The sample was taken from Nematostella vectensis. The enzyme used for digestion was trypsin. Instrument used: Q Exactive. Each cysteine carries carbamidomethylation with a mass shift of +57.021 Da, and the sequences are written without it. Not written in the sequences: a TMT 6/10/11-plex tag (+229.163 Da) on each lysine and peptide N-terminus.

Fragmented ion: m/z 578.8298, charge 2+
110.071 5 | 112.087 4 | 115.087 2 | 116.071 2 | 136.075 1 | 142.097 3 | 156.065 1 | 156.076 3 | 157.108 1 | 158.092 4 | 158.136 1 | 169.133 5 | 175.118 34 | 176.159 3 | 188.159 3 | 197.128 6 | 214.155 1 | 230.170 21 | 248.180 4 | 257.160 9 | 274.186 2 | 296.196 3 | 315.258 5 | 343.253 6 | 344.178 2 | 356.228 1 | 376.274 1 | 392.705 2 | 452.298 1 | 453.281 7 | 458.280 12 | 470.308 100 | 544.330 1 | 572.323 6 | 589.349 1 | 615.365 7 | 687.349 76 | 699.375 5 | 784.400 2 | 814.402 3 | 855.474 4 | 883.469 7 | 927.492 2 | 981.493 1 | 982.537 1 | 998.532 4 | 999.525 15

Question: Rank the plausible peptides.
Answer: IDNDPVVR, probability 99%

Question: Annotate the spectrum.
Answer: 470.308 y4; 687.349 b4; 175.118 y1; 230.170 whole tag; 458.280 b2; 257.160 y2-NH3; 453.281 y4-NH3; 883.469 b6; 197.128 int(PV); 343.253 b1; 572.323 b3; 315.258 a1; 169.133 int(PV-CO); 699.375 y6; 158.092 y1-NH3; 855.474 a6; 112.087 Imm-R-NH3; 814.402 y7; 296.196 int(PVV); 784.400 b5; 274.186 y2; 982.537 b7; 157.108 y1-H2O; 452.298 y4-H2O; 356.228 y3-NH3; 544.330 a3